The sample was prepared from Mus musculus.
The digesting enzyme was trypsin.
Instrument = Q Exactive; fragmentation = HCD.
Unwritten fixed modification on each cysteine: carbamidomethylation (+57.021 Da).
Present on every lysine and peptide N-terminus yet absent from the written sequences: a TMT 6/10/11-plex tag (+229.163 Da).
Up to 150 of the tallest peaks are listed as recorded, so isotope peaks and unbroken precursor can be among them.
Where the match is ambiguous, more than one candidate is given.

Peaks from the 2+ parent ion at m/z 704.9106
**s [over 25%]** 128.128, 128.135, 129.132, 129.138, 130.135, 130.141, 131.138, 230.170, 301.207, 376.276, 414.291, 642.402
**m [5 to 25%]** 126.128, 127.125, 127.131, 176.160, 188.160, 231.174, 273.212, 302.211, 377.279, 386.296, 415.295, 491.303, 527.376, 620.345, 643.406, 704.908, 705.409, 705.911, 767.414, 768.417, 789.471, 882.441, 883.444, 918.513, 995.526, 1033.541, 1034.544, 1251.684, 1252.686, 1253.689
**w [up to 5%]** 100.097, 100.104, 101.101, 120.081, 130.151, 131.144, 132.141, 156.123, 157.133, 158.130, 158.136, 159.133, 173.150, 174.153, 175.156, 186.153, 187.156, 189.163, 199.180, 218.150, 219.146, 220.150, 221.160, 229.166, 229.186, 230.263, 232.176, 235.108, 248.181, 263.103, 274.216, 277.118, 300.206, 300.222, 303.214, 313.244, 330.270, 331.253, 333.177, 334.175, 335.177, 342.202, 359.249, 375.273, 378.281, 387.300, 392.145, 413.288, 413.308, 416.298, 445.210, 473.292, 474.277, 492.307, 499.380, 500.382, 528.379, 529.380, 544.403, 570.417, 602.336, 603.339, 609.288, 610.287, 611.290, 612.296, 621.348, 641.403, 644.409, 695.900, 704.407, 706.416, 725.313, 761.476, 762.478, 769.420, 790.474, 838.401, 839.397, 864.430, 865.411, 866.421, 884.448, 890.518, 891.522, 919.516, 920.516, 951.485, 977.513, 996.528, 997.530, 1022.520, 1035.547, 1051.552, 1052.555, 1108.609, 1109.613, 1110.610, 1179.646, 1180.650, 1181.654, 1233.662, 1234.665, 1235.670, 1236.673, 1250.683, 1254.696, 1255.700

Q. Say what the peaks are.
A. 230.170 [whole tag]; 130.141 [reporter]; 376.276 [y1]; 301.207 [b1]; 129.132 [reporter]; 130.135 [reporter]; 128.128 [reporter]; 128.135 [reporter]; 129.138 [reporter]; 642.402 [b4]; 414.291 [b2]; 131.138 [reporter]; 273.212 [a1]; 704.908 [p(2+)]; 767.414 [y4]; 705.409 [p(2+)+i]; 643.406 [b4+i]; 127.125 [reporter]; 127.131 [reporter]; 527.376 [b3]; 491.303 [y2]; 126.128 [reporter]; 377.279 [y1+i]; 386.296 [a2]; 1033.541 [b7]; 882.441 [y5]; 415.295 [b2+i]; 768.417 [y4+i]; 705.911 [p(2+)+2i]; 231.174 [whole tag+i]; 302.211 [b1+i]; 1034.544 [b7+i]; 995.526 [y6]; 620.345 [y3]; 918.513 [b6]; 789.471 [b5]; 883.444 [y5+i]; 528.379 [b3+i]; 499.380 [a3]; 1108.609 [y7]; 996.528 [y6+i]; 919.516 [b6+i]; 644.409 [b4+2i]; 492.307 [y2+i]; 1109.613 [y7+i]; 131.144 [reporter]; 274.216 [a1+i]; 761.476 [a5]; 387.300 [a2+i]; 890.518 [a6]; 790.474 [b5+i]; 769.420 [y4+2i]; 621.348 [y3+i]; 1035.547 [b7+2i]; 359.249 [y1-17]; 120.081 [immonium F]; 997.530 [y6+2i]; 706.416 [p(2+)+3i]; 884.448 [y5+2i]; 602.336 [y3-18]; 891.522 [a6+i]; 235.108 [internal-DF-28]; 392.145 [internal-DFE]; 695.900 [p-18(2+)]; 132.141 [reporter+i]; 378.281 [y1+2i]; 865.411 [y5-17]; 500.382 [a3+i]; 1110.610 [y7+2i]; 342.202 [internal-LLD]; 277.118 [internal-FE]; 473.292 [y2-18]; 920.516 [b6+2i]; 864.430 [y5-18]; 303.214 [b1+2i]; 263.103 [internal-DF]; 416.298 [b2+2i]; 474.277 [y2-17]; 762.478 [a5+i]; 529.380 [b3+2i]; 232.176 [whole tag+2i]; 866.421 [y5-17+i]; 977.513 [y6-18]; 603.339 [y3-18+i]

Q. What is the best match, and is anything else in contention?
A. ALLDFEDK
Assignment confidence: confident, 99%
Not ruled out: none in contention

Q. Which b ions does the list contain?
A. b1, b2, b3, b4, b5, b6 and b7.

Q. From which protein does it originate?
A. Major vault protein (Mvp, Q9EQK5), residues 125 to 132.